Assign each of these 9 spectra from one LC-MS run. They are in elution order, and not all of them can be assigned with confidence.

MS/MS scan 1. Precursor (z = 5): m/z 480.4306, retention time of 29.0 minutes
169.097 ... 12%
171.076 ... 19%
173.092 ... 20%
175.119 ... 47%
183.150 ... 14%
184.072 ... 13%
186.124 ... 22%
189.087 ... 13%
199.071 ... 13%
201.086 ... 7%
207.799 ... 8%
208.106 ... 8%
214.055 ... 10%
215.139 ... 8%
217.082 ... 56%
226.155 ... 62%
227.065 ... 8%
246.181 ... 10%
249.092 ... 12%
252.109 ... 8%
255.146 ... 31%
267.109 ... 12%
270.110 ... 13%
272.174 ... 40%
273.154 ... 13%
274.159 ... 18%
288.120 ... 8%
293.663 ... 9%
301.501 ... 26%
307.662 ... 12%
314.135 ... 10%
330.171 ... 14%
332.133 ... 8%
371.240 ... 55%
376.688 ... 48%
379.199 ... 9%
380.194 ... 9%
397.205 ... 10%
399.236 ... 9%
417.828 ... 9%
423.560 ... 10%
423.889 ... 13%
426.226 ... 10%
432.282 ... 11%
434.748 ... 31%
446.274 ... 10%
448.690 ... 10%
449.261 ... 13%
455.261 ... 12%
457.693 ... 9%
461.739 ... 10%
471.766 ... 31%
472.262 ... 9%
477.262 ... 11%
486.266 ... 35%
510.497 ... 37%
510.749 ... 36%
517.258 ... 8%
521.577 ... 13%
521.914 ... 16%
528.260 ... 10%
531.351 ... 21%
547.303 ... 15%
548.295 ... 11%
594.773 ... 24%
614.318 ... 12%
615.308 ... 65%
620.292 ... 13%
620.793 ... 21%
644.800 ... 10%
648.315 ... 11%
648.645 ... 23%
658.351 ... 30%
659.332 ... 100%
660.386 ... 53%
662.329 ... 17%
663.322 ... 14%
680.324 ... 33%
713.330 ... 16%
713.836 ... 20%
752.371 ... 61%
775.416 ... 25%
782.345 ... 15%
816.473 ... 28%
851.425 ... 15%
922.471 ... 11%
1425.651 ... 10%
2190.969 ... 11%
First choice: ATDAPGKGHHWGMEAVHEDVPR isolated at M+1 (confidence 0.99)
Theoretical neutral mass: 2396.1080 Da; Share of listed intensity explained: 37%; Stretches of unproven order: A1-T2, P5-H9, G12-E14
Interpreted peaks: 175.119 is y1; 272.174 is y2; 371.240 is y3; 186.124 is y3^2+; 486.266 is y4; 615.308 is y5; 752.371 is y6; 376.688 is y6^2+; 851.425 is y7; 426.226 is y7^2+; 922.471 is y8; 461.739 is y8^2+; 620.292 is y11^2+; 1425.651 is y12; 713.330 is y12^2+; 521.577 is y13^3+; 680.324 is y18^3+; 173.092 is b2; 288.120 is b3; 255.146 is y2-NH3; 517.258 is y9-H2O^2+; 270.110 is b3-H2O; 614.318 is internal-PGKGHH; 521.914 is y13^3+ isotope; 620.793 is y11^2+ isotope; 713.836 is y12^2+ isotope

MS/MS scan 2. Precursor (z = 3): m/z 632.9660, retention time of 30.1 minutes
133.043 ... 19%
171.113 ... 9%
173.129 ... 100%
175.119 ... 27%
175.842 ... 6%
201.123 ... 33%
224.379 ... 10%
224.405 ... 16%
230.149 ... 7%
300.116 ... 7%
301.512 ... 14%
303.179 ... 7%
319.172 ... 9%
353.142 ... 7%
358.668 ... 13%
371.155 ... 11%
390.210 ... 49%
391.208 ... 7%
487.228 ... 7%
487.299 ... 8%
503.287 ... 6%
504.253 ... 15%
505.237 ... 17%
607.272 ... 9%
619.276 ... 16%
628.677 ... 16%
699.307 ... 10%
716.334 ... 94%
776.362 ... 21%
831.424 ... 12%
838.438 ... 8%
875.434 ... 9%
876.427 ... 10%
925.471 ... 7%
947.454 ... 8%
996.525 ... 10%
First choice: TVLTKDESFC[+57.0215]PNN[+0.9840]ASGR (confidence 0.70); else TVLTKDESFC[+57.0215]PN[+0.9840]NASGR (confidence 0.20)
Interpreted peaks under the best match: 175.119 is y1; 319.172 is y3; 390.210 is y4; 505.237 is y5; 619.276 is y6; 716.334 is y7; 358.668 is y7^2+; 201.123 is b2; 487.228 is y5-H2O; 699.307 is y7-NH3; 173.129 is a2; 230.149 is internal-TK; 133.043 is imm(C(cam))

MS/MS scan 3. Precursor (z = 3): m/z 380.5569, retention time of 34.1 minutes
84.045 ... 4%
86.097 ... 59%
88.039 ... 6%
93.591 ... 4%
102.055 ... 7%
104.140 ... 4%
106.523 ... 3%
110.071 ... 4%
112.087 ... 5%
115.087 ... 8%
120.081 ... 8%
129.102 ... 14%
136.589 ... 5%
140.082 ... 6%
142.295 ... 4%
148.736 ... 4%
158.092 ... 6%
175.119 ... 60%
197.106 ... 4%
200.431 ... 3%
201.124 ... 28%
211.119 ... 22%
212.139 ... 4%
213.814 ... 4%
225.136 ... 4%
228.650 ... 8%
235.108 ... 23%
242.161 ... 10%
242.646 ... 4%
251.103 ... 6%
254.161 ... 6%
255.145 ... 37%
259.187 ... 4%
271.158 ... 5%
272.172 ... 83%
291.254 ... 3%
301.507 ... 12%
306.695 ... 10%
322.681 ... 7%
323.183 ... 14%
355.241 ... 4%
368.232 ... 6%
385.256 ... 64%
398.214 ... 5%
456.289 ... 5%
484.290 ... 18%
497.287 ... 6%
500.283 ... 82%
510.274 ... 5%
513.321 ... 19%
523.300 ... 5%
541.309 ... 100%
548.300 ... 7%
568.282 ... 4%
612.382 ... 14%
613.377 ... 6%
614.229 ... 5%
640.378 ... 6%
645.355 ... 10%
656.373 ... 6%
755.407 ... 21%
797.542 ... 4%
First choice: AR[+14.0157]LEGVDLPR (confidence 0.80); else ARLE[+14.0157]GVDLPR (confidence 0.05)
Interpreted peaks under the best match: 175.119 is y1; 272.172 is y2; 136.589 is y2^2+; 385.256 is y3; 500.283 is y4; 656.373 is y6; 242.161 is b2; 484.290 is b4; 242.646 is b4^2+; 541.309 is b5; 271.158 is b5^2+; 640.378 is b6; 755.407 is b7; 158.092 is y1-NH3; 254.161 is y2-H2O; 255.145 is y2-NH3; 368.232 is y3-NH3; 225.136 is b2-NH3; 523.300 is b5-H2O; 612.382 is a6; 84.045 is imm(E-H2O); 86.097 is imm(L/I); 88.039 is imm(D); 102.055 is imm(E); 112.087 is imm(R-NH3)

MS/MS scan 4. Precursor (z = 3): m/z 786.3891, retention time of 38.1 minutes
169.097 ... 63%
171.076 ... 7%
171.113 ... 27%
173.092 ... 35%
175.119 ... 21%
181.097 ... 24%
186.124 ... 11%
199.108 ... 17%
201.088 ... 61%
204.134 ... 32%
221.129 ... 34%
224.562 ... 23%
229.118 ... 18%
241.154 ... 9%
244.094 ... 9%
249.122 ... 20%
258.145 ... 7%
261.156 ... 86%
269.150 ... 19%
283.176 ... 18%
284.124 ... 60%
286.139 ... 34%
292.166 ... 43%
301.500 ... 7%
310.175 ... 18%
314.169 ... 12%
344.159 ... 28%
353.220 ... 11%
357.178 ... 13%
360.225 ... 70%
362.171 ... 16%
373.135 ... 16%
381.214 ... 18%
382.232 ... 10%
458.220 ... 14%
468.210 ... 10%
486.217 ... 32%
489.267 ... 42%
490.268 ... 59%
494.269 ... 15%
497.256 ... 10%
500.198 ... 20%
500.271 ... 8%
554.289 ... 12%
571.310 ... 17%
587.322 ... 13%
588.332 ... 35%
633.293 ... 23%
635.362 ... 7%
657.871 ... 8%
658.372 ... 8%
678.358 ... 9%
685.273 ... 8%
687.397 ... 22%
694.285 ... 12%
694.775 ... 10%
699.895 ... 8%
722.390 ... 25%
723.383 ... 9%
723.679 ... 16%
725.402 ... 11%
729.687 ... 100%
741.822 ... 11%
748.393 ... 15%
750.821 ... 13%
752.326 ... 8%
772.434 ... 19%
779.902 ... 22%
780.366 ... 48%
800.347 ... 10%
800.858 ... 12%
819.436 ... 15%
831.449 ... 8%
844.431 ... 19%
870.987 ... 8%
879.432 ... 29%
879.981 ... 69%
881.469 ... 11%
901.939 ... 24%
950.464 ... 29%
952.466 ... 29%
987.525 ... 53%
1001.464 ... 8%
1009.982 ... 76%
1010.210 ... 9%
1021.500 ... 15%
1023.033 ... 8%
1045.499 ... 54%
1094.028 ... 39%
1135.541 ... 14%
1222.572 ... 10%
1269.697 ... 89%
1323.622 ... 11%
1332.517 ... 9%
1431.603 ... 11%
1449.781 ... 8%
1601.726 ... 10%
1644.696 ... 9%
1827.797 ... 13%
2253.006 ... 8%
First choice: AVPADTDEDEAGRETIVVEVGGK (confidence 0.99)
Theoretical neutral mass: 2356.1394 Da; Share of listed intensity explained: 38%; Stretches of unproven order: A1-V2, A11-I16, G22-K23
Interpreted peaks: 204.134 is y2; 261.156 is y3; 360.225 is y4; 489.267 is y5; 588.332 is y6; 687.397 is y7; 657.871 is y13^2+; 722.390 is y14^2+; 779.902 is y15^2+; 844.431 is y16^2+; 901.939 is y17^2+; 952.466 is y18^2+; 1009.982 is y19^2+; 1045.499 is y20^2+; 1094.028 is y21^2+; 729.687 is y21^3+; 171.113 is b2; 186.124 is y2-H2O; 571.310 is y6-NH3; 1001.464 is y19-NH3^2+; 284.124 is internal-PAD; 286.139 is internal-EVG; 373.135 is internal-DEAG; 500.198 is internal-PADTD; 658.372 is y13^2+ isotope

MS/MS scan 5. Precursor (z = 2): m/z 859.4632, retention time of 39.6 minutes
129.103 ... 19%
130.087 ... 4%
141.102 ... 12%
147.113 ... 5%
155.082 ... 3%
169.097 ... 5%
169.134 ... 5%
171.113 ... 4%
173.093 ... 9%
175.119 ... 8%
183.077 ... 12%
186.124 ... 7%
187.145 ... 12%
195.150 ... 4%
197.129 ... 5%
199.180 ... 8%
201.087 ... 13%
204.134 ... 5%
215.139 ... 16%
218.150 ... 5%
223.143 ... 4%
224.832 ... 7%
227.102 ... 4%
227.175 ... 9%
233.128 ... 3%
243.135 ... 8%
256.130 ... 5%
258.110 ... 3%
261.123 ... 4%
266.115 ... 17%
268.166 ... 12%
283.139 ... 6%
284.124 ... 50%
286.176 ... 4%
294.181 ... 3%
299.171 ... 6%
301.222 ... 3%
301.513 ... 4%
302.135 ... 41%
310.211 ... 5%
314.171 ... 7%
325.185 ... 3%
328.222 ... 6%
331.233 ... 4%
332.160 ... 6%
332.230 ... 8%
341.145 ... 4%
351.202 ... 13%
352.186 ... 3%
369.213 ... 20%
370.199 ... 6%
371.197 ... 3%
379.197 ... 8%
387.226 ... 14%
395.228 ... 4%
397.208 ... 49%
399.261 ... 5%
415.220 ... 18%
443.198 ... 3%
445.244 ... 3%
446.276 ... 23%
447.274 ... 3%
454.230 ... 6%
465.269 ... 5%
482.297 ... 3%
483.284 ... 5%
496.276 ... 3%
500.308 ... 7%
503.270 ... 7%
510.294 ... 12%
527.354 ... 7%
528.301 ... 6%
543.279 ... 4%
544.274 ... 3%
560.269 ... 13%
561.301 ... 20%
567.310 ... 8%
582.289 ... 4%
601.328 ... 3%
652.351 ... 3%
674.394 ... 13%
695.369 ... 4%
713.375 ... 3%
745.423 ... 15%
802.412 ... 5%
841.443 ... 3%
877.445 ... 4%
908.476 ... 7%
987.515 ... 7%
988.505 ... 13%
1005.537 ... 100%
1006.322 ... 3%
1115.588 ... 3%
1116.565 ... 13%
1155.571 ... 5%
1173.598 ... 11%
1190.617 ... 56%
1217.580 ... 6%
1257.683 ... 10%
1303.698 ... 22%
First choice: EATLLGQPYALDNK[+57.0215]K (confidence 0.75)
Interpreted peaks: 147.113 is y1; 332.230 is y2; 446.276 is y3; 561.301 is y4; 674.394 is y5; 745.423 is y6; 908.476 is y7; 1005.537 is y8; 503.270 is y8^2+; 567.310 is y9^2+; 1190.617 is y10; 1303.698 is y11; 652.351 is y11^2+; 201.087 is b2; 302.135 is b3; 415.220 is b4; 528.301 is b5; 713.375 is b7; 129.103 is y1-H2O; 130.087 is y1-NH3; 543.279 is y4-H2O; 544.274 is y4-NH3; 987.515 is y8-H2O; 988.505 is y8-NH3; 1115.588 is y9-H2O; 1116.565 is y9-NH3; 1173.598 is y10-NH3; 183.077 is b2-H2O; 284.124 is b3-H2O; 397.208 is b4-H2O; 510.294 is b5-H2O; 695.369 is b7-H2O; 173.093 is a2; 387.226 is a4; 500.308 is a5; 171.113 is internal-LG; 187.145 is internal-TL-CO; 197.129 is internal-TL-H2O; 199.180 is internal-LL-CO; 215.139 is internal-TL; 227.175 is internal-LL; 233.128 is internal-PY-CO; 261.123 is internal-PY; 268.166 is internal-ATL-H2O; 283.139 is internal-GQP; 286.176 is internal-ATL; 299.171 is internal-LGQ; 310.211 is internal-TLL-H2O; 328.222 is internal-TLL; 332.160 is internal-PYA; 399.261 is internal-ATLL; 445.244 is internal-PYAL; 560.269 is internal-PYALD

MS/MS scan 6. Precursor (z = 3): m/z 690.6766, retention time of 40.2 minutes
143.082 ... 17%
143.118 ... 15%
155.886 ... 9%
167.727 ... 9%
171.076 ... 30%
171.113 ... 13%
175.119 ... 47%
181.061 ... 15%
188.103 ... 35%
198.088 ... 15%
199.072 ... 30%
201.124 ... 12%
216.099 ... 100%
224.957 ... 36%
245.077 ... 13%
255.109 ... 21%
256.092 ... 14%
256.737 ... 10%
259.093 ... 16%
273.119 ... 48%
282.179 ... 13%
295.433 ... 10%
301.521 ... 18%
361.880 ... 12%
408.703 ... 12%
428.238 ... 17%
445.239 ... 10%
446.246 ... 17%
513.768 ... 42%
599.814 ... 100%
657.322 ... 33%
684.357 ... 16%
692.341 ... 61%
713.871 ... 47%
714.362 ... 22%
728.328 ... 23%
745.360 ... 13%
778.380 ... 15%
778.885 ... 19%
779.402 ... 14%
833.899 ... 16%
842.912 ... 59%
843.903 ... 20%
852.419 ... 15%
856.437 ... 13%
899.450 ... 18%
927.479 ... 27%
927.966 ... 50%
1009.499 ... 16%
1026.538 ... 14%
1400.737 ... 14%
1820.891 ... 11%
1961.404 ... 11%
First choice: NTGIEEIDTAPLAPSDRDR (confidence 0.99)
Theoretical neutral mass: 2069.0025 Da; Share of listed intensity explained: 66%; Stretches of unproven order: N1-T2, T9-A10, P11-L12, P14-D16, R17-D18
Interpreted peaks: 175.119 is y1; 446.246 is y3; 745.360 is y6; 408.703 is y7^2+; 1026.538 is y9; 513.768 is y9^2+; 599.814 is y11^2+; 657.322 is y12^2+; 713.871 is y13^2+; 778.380 is y14^2+; 842.912 is y15^2+; 899.450 is y16^2+; 927.966 is y17^2+; 216.099 is b2; 273.119 is b3; 428.238 is y3-H2O; 728.328 is y6-NH3; 1009.499 is y9-NH3; 833.899 is y15-H2O^2+; 198.088 is b2-H2O; 199.072 is b2-NH3; 255.109 is b3-H2O; 256.092 is b3-NH3; 188.103 is a2; 143.118 is internal-GI-CO; 171.113 is internal-GI; 259.093 is internal-EE; 778.885 is y14^2+ isotope

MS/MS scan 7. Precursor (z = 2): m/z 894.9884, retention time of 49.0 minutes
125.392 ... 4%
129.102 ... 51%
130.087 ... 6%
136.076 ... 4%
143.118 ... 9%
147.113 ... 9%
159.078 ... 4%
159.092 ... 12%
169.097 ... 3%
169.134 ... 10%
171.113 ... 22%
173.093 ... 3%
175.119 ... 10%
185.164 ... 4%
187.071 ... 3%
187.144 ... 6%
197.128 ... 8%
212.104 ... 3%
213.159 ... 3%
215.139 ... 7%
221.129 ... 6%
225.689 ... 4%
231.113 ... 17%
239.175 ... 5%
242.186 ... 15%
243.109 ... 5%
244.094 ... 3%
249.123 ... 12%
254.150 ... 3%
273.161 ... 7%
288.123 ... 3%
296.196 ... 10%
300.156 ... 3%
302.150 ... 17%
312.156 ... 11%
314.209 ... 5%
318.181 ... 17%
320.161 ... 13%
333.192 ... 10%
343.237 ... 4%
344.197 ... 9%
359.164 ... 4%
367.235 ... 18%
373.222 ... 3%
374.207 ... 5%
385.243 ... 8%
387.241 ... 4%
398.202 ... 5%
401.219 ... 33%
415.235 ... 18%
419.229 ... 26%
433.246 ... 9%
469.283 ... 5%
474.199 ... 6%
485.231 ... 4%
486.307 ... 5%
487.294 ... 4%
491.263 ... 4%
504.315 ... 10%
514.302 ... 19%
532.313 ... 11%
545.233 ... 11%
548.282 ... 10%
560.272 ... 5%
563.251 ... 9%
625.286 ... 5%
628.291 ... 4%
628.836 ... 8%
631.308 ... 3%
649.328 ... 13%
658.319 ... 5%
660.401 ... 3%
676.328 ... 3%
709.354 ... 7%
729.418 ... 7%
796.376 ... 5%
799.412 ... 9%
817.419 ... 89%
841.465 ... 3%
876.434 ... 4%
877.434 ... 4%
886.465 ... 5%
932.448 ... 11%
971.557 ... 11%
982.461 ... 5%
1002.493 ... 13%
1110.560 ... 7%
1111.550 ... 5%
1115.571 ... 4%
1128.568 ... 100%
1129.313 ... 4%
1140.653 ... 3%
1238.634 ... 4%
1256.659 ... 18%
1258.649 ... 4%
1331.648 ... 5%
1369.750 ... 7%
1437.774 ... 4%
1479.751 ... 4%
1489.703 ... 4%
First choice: VAFTLKPVDPATGASWK isolated at M+1 (confidence 0.99)
Theoretical neutral mass: 1786.9618 Da; Share of listed intensity explained: 69%; Stretches of unproven order: V1-A2, P7-V8, P10-A11, A14-S15
Interpreted peaks: 147.113 is y1; 333.192 is y2; 491.263 is y4; 548.282 is y5; 649.328 is y6; 817.419 is y8; 932.448 is y9; 1128.568 is y11; 1256.659 is y12; 628.836 is y12^2+; 1369.750 is y13; 171.113 is b2; 318.181 is b3; 419.229 is b4; 532.313 is b5; 660.401 is b6; 971.557 is b9; 129.102 is y1-H2O; 130.087 is y1-NH3; 799.412 is y8-H2O; 1110.560 is y11-H2O; 1111.550 is y11-NH3; 401.219 is b4-H2O; 514.302 is b5-H2O; 1437.774 is b15-H2O; 143.118 is a2; 504.315 is a5; 159.078 is internal-TG; 169.097 is internal-PA; 169.134 is internal-PV-CO; 173.093 is internal-AT; 187.144 is internal-TL-CO; 197.128 is internal-PV; 215.139 is internal-TL; 221.129 is internal-FT-CO; 231.113 is internal-FT-H2O; 242.186 is internal-LK; 249.123 is internal-FT; 302.150 is internal-AFT-H2O; 312.156 is internal-PVD; 320.161 is internal-AFT; 343.237 is internal-TLK; 398.202 is internal-PATGA; 433.246 is internal-AFTL; 159.092 is imm(W)

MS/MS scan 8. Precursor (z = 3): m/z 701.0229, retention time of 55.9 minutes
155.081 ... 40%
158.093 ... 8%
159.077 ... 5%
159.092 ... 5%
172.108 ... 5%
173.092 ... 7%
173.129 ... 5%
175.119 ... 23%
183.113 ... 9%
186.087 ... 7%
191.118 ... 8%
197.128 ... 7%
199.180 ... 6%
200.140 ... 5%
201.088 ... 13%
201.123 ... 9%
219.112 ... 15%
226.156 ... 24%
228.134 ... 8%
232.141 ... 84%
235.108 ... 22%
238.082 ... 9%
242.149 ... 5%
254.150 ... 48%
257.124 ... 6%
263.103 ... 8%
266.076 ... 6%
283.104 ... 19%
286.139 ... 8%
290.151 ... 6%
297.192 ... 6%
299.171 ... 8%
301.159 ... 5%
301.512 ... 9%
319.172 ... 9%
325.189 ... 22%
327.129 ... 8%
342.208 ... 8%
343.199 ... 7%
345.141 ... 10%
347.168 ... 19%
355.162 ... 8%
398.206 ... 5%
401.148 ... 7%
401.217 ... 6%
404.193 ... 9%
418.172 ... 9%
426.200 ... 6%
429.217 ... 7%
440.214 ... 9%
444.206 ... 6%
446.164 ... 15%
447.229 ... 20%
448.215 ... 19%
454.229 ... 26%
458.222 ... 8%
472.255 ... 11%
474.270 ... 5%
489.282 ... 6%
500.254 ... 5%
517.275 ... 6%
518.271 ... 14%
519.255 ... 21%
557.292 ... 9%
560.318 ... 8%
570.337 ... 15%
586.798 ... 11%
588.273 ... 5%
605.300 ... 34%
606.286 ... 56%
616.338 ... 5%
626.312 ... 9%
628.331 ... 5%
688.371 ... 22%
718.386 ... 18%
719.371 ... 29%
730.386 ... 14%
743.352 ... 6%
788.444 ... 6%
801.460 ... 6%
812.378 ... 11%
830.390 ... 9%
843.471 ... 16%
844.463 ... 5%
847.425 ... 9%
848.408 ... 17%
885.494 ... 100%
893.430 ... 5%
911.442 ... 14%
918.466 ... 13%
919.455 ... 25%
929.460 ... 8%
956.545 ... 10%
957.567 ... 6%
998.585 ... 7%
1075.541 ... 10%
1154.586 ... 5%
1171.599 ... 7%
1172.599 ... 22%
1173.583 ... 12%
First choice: LSAADVADSVPGVAELSATN[+0.9840]GR (confidence 0.99)
Theoretical neutral mass: 2100.0335 Da; Share of listed intensity explained: 44%; Stretches of unproven order: L1-S2, G12-V13
Interpreted peaks: 175.119 is y1; 232.141 is y2; 347.168 is y3; 448.215 is y4; 519.255 is y5; 606.286 is y6; 719.371 is y7; 848.408 is y8; 919.455 is y9; 1075.541 is y11; 1172.599 is y12; 586.798 is y12^2+; 201.123 is b2; 343.199 is b4; 458.222 is b5; 557.292 is b6; 628.331 is b7; 743.352 is b8; 830.390 is b9; 929.460 is b10; 158.093 is y1-NH3; 588.273 is y6-H2O; 1154.586 is y12-H2O; 183.113 is b2-H2O; 254.150 is b3-H2O; 325.189 is b4-H2O; 440.214 is b5-H2O; 812.378 is b9-H2O; 911.442 is b10-H2O; 173.129 is a2; 228.134 is internal-GVA; 286.139 is internal-ADV; 345.141 is internal-SAAD; 454.229 is internal-PGVAE

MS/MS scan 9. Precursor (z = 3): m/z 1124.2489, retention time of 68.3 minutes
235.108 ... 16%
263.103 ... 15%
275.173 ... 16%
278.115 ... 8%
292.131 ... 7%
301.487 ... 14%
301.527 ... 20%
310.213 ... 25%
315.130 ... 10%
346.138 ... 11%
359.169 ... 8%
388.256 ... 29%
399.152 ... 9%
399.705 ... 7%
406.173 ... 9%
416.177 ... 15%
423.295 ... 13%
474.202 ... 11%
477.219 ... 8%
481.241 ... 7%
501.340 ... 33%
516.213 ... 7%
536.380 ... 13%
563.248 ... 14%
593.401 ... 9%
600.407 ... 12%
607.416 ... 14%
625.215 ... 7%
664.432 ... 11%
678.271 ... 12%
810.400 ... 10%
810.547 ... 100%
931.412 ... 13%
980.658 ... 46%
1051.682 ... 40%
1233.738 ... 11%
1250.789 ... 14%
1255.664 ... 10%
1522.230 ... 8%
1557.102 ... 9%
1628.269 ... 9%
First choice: DFTQADGPVSFIYDASQNYQAAGIPLVILAGK isolated at M+1 (confidence 0.85)
Theoretical neutral mass: 3368.6929 Da; Share of listed intensity explained: 77%; Stretches of unproven order: D1-F2, T3-A5, G7-V9, S10-Y19, Q20-A21, G23-I24, P25-L26, A30-K32
Interpreted peaks: 275.173 is y3; 388.256 is y4; 501.340 is y5; 600.407 is y6; 810.547 is y8; 980.658 is y10; 1051.682 is y11; 1250.789 is y13; 263.103 is b2; 563.248 is b5; 678.271 is b6; 931.412 is b9; 1233.738 is y13-NH3; 346.138 is b3-H2O; 474.202 is b4-H2O; 235.108 is a2; 278.115 is internal-NY; 292.131 is internal-YQ; 310.213 is internal-PLV; 315.130 is internal-QAD; 406.173 is internal-QNY; 416.177 is internal-TQAD; 423.295 is internal-IPLV; 536.380 is internal-PLVIL; 607.416 is internal-PLVILA

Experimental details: The sample originates from Streptomyces peucetius subsp. caesius. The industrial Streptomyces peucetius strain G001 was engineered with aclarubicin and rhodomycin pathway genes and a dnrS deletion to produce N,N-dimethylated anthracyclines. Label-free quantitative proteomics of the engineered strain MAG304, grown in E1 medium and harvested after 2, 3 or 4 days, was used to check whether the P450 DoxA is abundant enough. The proteins were cleaved with trypsin. Instrument: Q Exactive HF, HCD.